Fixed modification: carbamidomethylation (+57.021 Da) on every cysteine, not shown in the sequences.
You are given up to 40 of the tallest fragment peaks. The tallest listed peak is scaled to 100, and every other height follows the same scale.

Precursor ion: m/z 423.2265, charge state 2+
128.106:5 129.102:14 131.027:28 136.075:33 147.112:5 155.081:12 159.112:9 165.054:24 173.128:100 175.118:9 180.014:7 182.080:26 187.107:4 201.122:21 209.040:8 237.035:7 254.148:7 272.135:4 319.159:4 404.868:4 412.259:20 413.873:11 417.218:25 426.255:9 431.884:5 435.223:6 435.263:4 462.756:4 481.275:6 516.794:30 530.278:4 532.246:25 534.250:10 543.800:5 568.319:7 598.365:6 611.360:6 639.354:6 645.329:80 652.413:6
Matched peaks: 175.118: y(1) +R, 417.218: y(3) +QN, 532.246: y(4) +D, 645.329: y(5) +I, 201.122: b(2) +TV, 272.135: y(2)-NH3, 173.128: a(2)
Sequences that fit:
* TVIDQNR (95%)
Modified residues: none | Elemental formula: C34H60N12O13 | Mass error: -2.2 ppm | Intensity explained: 44% | Cleavages seen: 4 of 6 | Order not fixed by the main ion series: T1-V2, Q5-N6

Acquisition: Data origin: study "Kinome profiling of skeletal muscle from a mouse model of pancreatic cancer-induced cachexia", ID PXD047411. Taxon: Mus musculus. The sample: strain: C57BL/6J; material: quadriceps muscle; extract: multiplexed kinase inhibitor bead enrichment. The protease here was trypsin. MS instrument: Q Exactive HF | fragmentation: HCD.